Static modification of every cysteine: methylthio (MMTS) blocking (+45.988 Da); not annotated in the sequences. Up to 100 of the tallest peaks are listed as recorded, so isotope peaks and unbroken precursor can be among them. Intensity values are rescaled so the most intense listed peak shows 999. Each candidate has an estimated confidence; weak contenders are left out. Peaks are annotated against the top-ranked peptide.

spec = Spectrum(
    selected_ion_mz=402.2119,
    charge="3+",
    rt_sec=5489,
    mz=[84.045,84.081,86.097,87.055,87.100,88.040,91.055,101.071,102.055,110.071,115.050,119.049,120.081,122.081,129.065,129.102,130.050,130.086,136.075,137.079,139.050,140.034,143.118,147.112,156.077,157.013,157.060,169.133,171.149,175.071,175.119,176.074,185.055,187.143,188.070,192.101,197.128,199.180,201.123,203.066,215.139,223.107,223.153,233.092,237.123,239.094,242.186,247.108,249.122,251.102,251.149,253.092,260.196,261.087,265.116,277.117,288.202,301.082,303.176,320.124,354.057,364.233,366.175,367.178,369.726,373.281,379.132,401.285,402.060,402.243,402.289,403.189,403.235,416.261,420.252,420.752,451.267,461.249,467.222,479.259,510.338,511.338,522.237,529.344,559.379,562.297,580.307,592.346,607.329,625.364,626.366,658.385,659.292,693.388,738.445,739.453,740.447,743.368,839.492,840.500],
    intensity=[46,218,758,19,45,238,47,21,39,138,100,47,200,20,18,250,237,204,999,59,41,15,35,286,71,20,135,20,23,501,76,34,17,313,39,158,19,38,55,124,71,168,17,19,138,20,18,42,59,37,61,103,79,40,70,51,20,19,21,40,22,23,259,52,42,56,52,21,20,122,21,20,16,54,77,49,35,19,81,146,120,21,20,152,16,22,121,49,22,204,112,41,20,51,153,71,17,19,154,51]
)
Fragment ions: [(147.11, "y(1) +K"), (260.20, "y(2) +I"), (373.28, "y(3) +I"), (187.14, "y(3)++"), (510.34, "y(4) +H"), (625.36, "y(5) +D"), (738.45, "y(6) +L"), (369.73, "y(6)++"), (839.49, "y(7) +T"), (420.25, "y(7)++"), (203.07, "b(2) +DS"), (129.10, "y(1)-H2O"), (130.09, "y(1)-NH3"), (242.19, "y(2)-H2O"), (185.06, "b(2)-H2O"), (88.04, "a(1)"), (175.07, "a(2)"), (197.13, "internal TL-H2O"), (215.14, "internal TL"), (223.11, "internal SY-CO"), (223.15, "internal HI-CO"), (233.09, "internal SY-H2O"), (237.12, "internal YT-CO"), (247.11, "internal YT-H2O"), (251.10, "internal SY"), (251.15, "internal HI"), (253.09, "internal DH"), (265.12, "internal YT"), (364.23, "internal HII"), (366.18, "internal LDH"), (467.22, "internal TLDH"), (479.26, "internal LDHI"), (84.08, "immonium K-NH3"), (86.10, "immonium L/I"), (110.07, "immonium H"), (136.08, "immonium Y"), (87.10, "immonium L/I M+1"), (137.08, "immonium Y M+1"), (176.07, "a(2) M+1"), (367.18, "internal LDH M+1"), (420.75, "y(7)++ M+1"), (511.34, "y(4) M+1"), (626.37, "y(5) M+1"), (739.45, "y(6) M+1"), (840.50, "y(7) M+1")]
Match: DSYTLDHIIK
Certainty: 99%
PTMs: none | Elemental formula: C54H85N13O18 | Calculated mass: 1203.6136 Da | Precursor error: +0.3 ppm | Matched intensity: 71% | Backbone bonds with an ion: 8 of 9 | Source protein: Pescadillo homolog (NOP7, P53261)

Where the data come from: This one is from Saccharomyces cerevisiae. The protease used was trypsin. The experiment used Q Exactive as its mass spectrometer.